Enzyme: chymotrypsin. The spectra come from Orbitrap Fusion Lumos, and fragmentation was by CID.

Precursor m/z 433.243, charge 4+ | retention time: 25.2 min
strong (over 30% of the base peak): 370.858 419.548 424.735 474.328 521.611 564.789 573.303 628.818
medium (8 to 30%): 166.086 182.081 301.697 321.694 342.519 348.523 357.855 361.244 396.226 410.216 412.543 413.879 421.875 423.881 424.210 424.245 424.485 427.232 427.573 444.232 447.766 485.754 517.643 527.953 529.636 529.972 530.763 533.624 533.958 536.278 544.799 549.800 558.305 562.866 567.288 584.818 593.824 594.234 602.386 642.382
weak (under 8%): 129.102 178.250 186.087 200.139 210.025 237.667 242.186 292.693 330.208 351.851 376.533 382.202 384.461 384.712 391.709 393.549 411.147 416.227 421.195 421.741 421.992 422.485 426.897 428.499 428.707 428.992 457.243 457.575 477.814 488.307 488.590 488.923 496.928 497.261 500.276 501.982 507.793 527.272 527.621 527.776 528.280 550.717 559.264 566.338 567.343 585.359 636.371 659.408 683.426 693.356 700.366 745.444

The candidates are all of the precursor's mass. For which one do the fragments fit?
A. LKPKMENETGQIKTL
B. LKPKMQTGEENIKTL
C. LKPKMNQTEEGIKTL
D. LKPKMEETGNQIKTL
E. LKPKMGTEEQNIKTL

A

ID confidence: confident, 99%
Labelled peaks: 361.244 is y3 +KTL, 474.328 is y4 +I, 237.667 is y4^2, 602.386 is y5 +Q, 301.697 is y5^2, 659.408 is y6 +G, 330.208 is y6^2, 496.928 is y13^3, 242.186 is b2 +LK, 485.754 is b8^2, 536.278 is b9^2 +T, 357.855 is b9^3, 564.789 is b10^2 +G, 628.818 is b11^2 +Q, 419.548 is b11^3, 457.243 is b12^3 +I, 533.624 is b14^3 +KT, 585.359 is y5-NH3, 292.693 is y5-H2O^2, 642.382 is y6-NH3, 321.694 is y6-NH3^2, 527.272 is b9-H2O^2, 457.575 is b12^3 isotope, 497.261 is y13^3 isotope, 527.776 is b9-H2O^2 isotope, 528.280 is b9-H2O^2 2nd isotope, 533.958 is b14^3 isotope